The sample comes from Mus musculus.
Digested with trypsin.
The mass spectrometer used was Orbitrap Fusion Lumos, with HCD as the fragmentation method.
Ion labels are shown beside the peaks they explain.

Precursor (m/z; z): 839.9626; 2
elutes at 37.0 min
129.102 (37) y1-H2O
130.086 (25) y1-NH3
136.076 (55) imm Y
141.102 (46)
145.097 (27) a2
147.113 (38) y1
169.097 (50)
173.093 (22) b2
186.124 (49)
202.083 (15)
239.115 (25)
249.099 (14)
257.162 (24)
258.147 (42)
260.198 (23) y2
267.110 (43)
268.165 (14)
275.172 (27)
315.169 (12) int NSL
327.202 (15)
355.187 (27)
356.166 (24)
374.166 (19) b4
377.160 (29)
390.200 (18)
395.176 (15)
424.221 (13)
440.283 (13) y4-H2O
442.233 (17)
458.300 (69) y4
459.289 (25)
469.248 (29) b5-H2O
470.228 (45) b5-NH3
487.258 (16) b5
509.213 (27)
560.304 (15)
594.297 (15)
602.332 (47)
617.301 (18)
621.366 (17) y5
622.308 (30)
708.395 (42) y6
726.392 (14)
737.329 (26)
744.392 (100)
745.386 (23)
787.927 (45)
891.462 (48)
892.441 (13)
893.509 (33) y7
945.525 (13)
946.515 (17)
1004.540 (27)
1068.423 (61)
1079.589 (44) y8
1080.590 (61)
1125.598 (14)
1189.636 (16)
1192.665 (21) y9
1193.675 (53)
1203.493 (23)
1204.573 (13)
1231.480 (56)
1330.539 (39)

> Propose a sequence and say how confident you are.
TANSLLWK(cam)SYPTLK
Match probability: 90%
Next best: none found

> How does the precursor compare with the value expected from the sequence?
The deviation from the calculated m/z of 839.9618 is +1.0 ppm.